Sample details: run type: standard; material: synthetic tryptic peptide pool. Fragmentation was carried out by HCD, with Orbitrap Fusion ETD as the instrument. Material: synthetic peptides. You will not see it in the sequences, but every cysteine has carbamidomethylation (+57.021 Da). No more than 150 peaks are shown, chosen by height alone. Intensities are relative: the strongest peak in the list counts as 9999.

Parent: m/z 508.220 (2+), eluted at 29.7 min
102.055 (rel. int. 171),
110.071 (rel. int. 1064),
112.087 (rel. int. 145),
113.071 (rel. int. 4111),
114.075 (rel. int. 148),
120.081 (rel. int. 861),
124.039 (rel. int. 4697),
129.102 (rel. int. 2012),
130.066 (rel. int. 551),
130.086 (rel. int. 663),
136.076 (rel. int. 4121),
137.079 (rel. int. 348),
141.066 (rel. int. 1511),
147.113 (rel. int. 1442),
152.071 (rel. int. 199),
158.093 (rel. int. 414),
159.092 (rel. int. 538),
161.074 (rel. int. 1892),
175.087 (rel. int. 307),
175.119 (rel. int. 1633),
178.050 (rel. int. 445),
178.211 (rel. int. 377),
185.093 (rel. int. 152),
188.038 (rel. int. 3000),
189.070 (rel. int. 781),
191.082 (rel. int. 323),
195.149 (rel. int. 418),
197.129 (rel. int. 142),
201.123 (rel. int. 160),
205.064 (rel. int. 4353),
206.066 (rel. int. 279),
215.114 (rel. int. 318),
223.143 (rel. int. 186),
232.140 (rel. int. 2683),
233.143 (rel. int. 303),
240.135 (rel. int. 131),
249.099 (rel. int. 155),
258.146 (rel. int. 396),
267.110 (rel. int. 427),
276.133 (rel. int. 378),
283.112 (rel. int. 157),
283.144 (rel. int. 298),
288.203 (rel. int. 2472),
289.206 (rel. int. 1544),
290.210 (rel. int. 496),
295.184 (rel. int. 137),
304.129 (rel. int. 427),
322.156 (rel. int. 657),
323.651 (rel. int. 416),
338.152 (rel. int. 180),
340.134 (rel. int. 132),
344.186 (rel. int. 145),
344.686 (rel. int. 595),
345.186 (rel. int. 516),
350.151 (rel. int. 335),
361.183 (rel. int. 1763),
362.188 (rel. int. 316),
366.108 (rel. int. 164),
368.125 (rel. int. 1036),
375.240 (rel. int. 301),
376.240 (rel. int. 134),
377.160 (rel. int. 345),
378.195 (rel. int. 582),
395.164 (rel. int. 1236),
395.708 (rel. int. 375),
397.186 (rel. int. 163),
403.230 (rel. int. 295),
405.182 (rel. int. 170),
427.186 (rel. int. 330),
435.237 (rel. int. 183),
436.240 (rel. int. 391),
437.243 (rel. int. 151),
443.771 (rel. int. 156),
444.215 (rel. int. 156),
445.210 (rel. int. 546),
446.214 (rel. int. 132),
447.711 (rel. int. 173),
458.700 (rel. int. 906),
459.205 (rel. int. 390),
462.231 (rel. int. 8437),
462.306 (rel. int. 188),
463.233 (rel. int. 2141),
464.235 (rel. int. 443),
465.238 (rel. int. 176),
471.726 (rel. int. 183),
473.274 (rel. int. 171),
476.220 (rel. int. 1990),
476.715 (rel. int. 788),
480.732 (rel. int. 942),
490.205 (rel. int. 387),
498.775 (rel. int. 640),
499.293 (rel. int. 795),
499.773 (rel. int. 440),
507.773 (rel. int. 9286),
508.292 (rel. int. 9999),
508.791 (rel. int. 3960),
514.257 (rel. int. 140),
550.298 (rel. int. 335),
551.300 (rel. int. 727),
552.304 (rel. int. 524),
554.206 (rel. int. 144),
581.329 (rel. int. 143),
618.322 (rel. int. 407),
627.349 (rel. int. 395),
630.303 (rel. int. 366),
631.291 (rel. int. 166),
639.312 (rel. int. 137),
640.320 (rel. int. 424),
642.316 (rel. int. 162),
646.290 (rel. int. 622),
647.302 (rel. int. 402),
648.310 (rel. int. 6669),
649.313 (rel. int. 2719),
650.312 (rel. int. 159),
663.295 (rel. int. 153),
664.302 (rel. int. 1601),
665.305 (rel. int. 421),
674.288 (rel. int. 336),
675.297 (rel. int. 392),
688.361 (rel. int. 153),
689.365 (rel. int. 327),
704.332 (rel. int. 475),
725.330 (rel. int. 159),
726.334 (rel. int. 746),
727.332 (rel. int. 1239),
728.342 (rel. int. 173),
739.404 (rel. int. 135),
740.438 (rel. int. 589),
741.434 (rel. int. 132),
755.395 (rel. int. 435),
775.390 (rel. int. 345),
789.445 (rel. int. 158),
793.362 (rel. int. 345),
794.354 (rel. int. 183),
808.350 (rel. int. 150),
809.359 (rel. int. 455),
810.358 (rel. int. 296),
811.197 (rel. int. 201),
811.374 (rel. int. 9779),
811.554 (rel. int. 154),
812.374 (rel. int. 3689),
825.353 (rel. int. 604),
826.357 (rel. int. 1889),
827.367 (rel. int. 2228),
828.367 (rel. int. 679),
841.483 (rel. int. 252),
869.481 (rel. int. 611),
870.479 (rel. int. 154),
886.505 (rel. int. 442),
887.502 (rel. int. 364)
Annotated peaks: 175.119 -> y1+ +R, 232.140 -> y2+ +G, 361.183 -> y3+ +E, 462.231 -> y4+ +T, 648.310 -> y5+ +W, 811.374 -> y6+ +Y, 205.064 -> b2+ +GM[Oxidation], 368.125 -> b3+ +Y, 554.206 -> b4+ +W, 158.093 -> y1-NH3+, 215.114 -> y2-NH3+, 444.215 -> y4-H2O+, 630.303 -> y5-H2O+, 793.362 -> y6-H2O+, 794.354 -> y6-NH3+, 397.186 -> y6-H2O++, 141.066 -> b2-CH4SO+, 304.129 -> b3-CH4SO+, 490.205 -> b4-CH4SO+, 340.134 -> a3+, 476.220 -> p-CH4SO++, 322.156 -> internal-YW-CO, 350.151 -> internal-YW, 102.055 -> imm. E, 112.087 -> imm. R-NH3, 136.076 -> imm. Y, 159.092 -> imm. W, 137.079 -> imm. Y isotope, 206.066 -> b2+ isotope, 233.143 -> y2+ isotope, 362.188 -> y3+ isotope, 463.233 -> y4+ isotope, 464.235 -> y4+ 2nd isotope, 465.238 -> y4+ 3rd isotope, 649.313 -> y5+ isotope, 650.312 -> y5+ 2nd isotope, 812.374 -> y6+ isotope
Sequences that fit:
#1 GM[Oxidation]YWTEGR [firm, 99%]
Formula: C44H62N12O14S; Intensity explained: 40%; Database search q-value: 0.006